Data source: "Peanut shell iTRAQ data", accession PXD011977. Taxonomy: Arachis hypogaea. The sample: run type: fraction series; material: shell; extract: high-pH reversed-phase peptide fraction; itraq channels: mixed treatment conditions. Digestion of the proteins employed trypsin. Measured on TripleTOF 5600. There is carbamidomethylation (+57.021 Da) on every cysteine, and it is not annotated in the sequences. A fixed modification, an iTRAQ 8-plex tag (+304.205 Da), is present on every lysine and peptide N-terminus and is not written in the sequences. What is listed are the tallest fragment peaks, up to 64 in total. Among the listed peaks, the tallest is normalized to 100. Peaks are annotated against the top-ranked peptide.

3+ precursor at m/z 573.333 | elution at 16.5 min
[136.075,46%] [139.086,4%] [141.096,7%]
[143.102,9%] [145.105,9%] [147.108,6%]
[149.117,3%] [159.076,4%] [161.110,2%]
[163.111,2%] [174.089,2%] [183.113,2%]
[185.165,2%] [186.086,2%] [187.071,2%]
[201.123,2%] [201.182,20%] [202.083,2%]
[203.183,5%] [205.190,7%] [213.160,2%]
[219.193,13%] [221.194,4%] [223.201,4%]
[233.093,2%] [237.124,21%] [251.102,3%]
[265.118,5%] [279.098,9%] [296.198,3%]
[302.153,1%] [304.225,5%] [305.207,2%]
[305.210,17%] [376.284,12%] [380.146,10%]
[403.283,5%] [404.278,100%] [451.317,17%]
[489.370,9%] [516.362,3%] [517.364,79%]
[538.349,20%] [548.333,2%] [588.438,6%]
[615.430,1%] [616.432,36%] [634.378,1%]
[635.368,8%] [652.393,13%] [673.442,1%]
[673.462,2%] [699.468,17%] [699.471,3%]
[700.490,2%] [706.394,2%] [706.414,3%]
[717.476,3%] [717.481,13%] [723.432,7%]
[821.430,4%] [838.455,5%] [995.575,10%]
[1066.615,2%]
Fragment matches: 136.075 imm. Y, 159.076 internal DA-CO, 183.113 internal VT-H2O, 185.165 internal LV-CO, 186.086 internal AN, 187.071 internal DA, 201.123 internal VT, 202.083 internal NS, 213.160 internal LV, 237.124 internal TY-CO, 251.102 internal YD-CO, 265.118 internal TY, 279.098 internal YD, 305.210 tag ion, 376.284 a1, 380.146 internal TYD, 404.278 b1, 451.317 y1, 489.370 a2, 517.364 b2, 538.349 y2, 588.438 a3, 616.432 b3, 634.378 y3-H2O, 635.368 y3-NH3, 652.393 y3, 699.471 b4-H2O, 717.481 b4, 723.432 y4, 821.430 y5-NH3, 838.455 y5, 995.575 b6, 1066.615 b7
First choice: VLVTYDANSK
Confidence: 99%
Runners-up: -
Formula: C63[13C]14H128N18[15N]2O23; Measured neutral mass: 1716.977 Da; Peptide ends: one end was not made by the enzyme; Residues whose order the peaks leave open: none